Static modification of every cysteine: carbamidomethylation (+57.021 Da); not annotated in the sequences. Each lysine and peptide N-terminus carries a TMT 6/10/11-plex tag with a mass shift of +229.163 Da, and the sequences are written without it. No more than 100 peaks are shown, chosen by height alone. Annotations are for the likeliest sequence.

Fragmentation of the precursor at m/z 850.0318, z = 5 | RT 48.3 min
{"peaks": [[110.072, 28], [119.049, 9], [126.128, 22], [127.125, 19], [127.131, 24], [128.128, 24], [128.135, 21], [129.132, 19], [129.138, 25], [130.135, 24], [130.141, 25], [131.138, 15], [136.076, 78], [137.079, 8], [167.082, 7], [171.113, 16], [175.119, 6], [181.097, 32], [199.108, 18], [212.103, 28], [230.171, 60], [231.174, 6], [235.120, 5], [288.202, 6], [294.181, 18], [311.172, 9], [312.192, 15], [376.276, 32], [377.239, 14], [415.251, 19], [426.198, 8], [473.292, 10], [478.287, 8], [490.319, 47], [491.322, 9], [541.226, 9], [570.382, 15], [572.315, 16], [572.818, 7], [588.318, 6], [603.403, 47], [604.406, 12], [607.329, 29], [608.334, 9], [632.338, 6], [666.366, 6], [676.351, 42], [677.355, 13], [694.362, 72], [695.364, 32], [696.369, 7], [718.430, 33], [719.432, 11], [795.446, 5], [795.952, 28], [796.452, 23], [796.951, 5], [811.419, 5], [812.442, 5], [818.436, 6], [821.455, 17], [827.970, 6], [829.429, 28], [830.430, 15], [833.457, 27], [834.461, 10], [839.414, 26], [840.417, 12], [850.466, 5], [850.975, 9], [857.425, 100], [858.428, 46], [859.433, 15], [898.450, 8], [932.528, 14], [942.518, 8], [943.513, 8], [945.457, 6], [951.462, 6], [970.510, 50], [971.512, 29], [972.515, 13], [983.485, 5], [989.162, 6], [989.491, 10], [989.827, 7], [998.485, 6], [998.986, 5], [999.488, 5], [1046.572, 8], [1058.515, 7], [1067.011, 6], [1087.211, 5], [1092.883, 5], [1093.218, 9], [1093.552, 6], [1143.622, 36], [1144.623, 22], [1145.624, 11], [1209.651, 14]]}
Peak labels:
- imm H, 110.07
- reporter, 126.13
- reporter, 127.13
- reporter, 127.13
- reporter, 128.13
- reporter, 128.14
- reporter, 129.13
- reporter, 129.14
- reporter, 130.14
- reporter, 130.14
- reporter, 131.14
- imm Y, 136.08
- imm Y isotope, 137.08
- LG internal, 171.11
- PT-H2O internal, 181.10
- PT internal, 199.11
- PN internal, 212.10
- tag ion, 230.17
- tag ion isotope, 231.17
- HP internal, 235.12
- IPT-H2O internal, 294.18
- PNV internal, 311.17
- IPT internal, 312.19
- y1, 376.28
- b1, 377.24
- PNVD internal, 426.20
- y2-NH3, 473.29
- b2, 478.29
- y2, 490.32
- y2 isotope, 491.32
- PNVDD internal, 541.23
- y8++, 572.32
- y8++ isotope, 572.82
- DKD internal, 588.32
- y3, 603.40
- y3 isotope, 604.41
- b3, 607.33
- b3 isotope, 608.33
- a4, 666.37
- b4-H2O, 676.35
- b4-H2O isotope, 677.36
- b4, 694.36
- b4 isotope, 695.36
- b4 2nd isotope, 696.37
- y4, 718.43
- y4 isotope, 719.43
- y13++, 818.44
- a5, 829.43
- a5 isotope, 830.43
- y5, 833.46
- y5 isotope, 834.46
- b5-H2O, 839.41
- b5-H2O isotope, 840.42
- b5, 857.43
- b5 isotope, 858.43
- b5 2nd isotope, 859.43
- y6, 932.53
- a6, 942.52
- b6, 970.51
- b6 isotope, 971.51
- b6 2nd isotope, 972.52
- b22+++, 989.16
- b22+++ isotope, 989.49
- b22+++ 2nd isotope, 989.83
- y7, 1046.57
- y8, 1143.62
- y8 isotope, 1144.62
- y8 2nd isotope, 1145.62
Top hit: FTESYIPTIICSHEDKDDLGANHPNVDDINK picked at isotope +1
Probability correct: 45%
Not ruled out: FTESYIPTIICSHEDKDDLGAN[Deamidated]HPNVDDINK 10%; other 45%
Deamidation and a 13C precursor both add about 1 Da.
Neutral mass: 4245.123 Da (M+1 peak)

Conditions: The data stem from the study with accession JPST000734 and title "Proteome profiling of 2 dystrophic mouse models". In terms of species, the sample is from Mus musculus. Sample details: strain: C57BL/6 background; material: tibialis anterior muscle; health: mixed: healthy and Duchenne muscular dystrophy models; time: 80 weeks of age; multiplexed genotypes: wild type, mdx, mdx52 (3 mice each); fraction: IEF fraction 36. Proteolysis: trypsin. The instrument was Q Exactive, and the fragmentation method was HCD.